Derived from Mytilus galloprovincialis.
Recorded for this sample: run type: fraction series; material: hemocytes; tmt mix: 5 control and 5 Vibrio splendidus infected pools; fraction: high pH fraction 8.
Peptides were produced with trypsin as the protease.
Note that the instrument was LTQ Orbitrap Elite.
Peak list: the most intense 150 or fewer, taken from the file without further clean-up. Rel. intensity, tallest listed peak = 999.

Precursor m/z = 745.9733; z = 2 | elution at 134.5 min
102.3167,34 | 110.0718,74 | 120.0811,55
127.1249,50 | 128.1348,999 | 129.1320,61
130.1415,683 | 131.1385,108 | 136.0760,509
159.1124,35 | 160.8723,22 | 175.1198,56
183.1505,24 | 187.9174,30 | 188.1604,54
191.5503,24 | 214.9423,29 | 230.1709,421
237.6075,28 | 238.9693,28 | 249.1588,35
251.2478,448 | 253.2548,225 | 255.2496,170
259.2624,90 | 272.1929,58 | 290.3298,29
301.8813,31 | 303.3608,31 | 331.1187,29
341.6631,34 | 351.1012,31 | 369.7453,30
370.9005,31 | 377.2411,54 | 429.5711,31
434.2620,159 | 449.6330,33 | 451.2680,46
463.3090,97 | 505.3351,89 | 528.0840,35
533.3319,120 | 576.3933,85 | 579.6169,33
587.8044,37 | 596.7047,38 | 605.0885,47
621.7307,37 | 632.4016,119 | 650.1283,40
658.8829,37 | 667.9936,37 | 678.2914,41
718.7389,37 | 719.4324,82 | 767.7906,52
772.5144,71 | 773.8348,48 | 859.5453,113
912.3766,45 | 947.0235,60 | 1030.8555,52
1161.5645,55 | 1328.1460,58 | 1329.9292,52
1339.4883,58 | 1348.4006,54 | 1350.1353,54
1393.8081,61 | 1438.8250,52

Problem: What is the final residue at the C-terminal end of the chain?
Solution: Lysine (K)

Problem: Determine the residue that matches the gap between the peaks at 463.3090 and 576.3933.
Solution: The interval measures 113.0843 and matches leucine or isoleucine (L/I), residue mass 113.0841.

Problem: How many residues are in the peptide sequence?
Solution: Number of residues: 10.

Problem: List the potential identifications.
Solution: [+229.1629]-FGVVSPVLSK[+229.1629]
How sure: 0.99
Also possible: nothing close

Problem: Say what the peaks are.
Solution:
120.08	Imm-F
127.12	tag reporter
128.13	tag reporter
129.13	tag reporter
130.14	tag reporter
131.14	tag reporter
230.17	whole tag
377.24	b(1)+
434.26	b(2)+
463.31	y(2)+
505.34	a(3)+
533.33	b(3)+
576.39	y(3)+
632.40	b(4)+
719.43	b(5)+
772.51	y(5)+
859.55	y(6)+

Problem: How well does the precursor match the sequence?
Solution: We calculate m/z 745.9710, so the error is +3.1 ppm.

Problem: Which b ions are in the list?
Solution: b1, b2, b3, b4 and b5.

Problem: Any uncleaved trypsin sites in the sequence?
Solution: Count: 0.

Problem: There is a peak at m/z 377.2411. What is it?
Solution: What appears at m/z 377.2411 is b(1)+, namely the first residue (F), charge 1+.